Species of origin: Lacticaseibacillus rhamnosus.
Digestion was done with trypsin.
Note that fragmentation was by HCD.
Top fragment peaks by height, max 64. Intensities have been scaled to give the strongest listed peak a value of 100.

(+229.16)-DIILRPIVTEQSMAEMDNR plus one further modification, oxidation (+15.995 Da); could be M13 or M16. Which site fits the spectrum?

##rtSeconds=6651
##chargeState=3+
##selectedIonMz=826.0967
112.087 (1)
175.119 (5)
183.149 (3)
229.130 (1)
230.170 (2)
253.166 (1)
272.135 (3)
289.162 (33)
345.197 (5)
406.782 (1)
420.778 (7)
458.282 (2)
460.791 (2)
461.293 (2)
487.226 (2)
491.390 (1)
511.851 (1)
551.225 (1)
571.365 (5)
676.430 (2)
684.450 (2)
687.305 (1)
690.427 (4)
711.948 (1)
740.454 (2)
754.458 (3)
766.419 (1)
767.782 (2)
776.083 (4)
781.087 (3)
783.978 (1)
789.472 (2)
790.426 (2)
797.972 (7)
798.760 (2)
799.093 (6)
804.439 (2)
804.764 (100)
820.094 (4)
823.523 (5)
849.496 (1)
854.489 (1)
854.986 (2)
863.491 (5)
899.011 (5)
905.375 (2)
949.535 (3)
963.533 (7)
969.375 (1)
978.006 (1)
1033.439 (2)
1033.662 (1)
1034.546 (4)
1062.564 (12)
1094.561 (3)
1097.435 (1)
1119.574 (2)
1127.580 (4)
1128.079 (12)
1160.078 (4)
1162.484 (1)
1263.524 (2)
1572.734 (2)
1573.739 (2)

The signal assigned to b13++ at 863.491, b14++ at 899.011 and b15++ at 963.533 is compatible with M16 and not with M13. Modification site M16, peptide (+229.16)-DIILRPIVTEQSMAEM(+15.99)DNR.

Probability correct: 99%
Interpreted peaks: 175.119 is y1, 289.162 is y2, 551.225 is y4, 969.375 is y8, 1097.435 is y9, 345.197 is b1, 458.282 is b2, 571.365 is b3, 684.450 is b4, 420.778 is b5++, 690.427 is b10++, 754.458 is b11++, 797.972 is b12++, 863.491 is b13++, 899.011 is b14++, 963.533 is b15++, 1094.561 is b17++, 272.135 is y2-NH3, 487.226 is y4-CH4SO, 687.305 is y6-CH4SO, 905.375 is y8-CH4SO, 1033.439 is y9-CH4SO, 1162.484 is y10-CH4SO, 1263.524 is y11-CH4SO, 1572.734 is y14-CH4SO, 823.523 is b5-NH3, 460.791 is b6-NH3++, 1033.662 is b7-NH3, 854.489 is b13-H2O++, 854.986 is b13-NH3++, 804.764 is prec-CH4SO+++, 820.094 is prec-H2O+++, 112.087 is Imm-R-NH3, 230.170 is tag ion, 461.293 is b6-NH3++ iso1, 1573.739 is y14-CH4SO iso1